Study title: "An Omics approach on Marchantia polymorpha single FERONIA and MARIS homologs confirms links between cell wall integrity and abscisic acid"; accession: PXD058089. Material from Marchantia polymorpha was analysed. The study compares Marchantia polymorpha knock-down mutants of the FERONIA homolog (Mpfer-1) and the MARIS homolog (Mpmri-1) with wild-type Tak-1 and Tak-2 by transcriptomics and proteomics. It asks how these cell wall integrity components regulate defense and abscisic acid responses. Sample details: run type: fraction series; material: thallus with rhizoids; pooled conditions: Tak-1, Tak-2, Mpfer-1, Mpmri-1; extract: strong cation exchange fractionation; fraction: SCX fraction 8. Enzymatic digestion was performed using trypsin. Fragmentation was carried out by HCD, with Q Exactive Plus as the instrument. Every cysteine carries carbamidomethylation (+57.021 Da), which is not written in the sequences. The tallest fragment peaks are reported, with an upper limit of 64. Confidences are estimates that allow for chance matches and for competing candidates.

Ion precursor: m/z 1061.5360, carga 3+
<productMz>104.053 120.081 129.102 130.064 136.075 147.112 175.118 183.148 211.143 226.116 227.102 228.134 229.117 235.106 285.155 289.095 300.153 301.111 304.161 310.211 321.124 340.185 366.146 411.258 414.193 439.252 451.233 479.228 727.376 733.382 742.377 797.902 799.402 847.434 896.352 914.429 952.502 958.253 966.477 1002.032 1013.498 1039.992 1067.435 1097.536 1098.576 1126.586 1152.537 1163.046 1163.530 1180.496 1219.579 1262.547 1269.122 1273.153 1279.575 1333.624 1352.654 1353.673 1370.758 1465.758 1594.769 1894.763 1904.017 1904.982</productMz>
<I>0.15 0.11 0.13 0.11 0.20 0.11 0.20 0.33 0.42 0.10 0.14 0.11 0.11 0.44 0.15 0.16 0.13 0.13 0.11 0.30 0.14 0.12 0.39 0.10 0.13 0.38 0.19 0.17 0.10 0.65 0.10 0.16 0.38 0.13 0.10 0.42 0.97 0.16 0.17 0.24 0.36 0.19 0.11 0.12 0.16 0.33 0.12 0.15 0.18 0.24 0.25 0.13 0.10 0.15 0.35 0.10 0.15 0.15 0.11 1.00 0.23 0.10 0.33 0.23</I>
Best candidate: YAMICQENGLVPIVEPEILVDGTHSIER [0.99]
Elemental formula: C139H224N36O45S2 | Error: +2.3 ppm | Explained intensity: 73% | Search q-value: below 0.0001 | Organism: Marchantia polymorpha | Precursor neutral mass: 3181.586 Da
Explained peaks:
ion	m/z
y1	175.118
y2	304.161
y6	742.377
y7	799.402
y8	914.429
y9	1013.498
y10	1126.586
y13	1465.758
y13(2+)	733.382
y14(2+)	797.902
y15(2+)	847.434
y17	1904.017
y17(2+)	952.502
y18(2+)	1002.032
y24(2+)	1352.654
b2	235.106
b3	366.146
b4	479.228
b7	896.352
b9	1067.435
b10	1180.496
b11	1279.575
b11-NH3	1262.547
a4	451.233
int PI-CO	183.148
int PI	211.143
int EP	227.102
int VE	229.117
int NGL	285.155
int CQ	289.095
int ENG	301.111
int LVP	310.211
int PEI	340.185
int ENGL	414.193
int PIVE	439.252
imm. M	104.053
imm. Y	136.075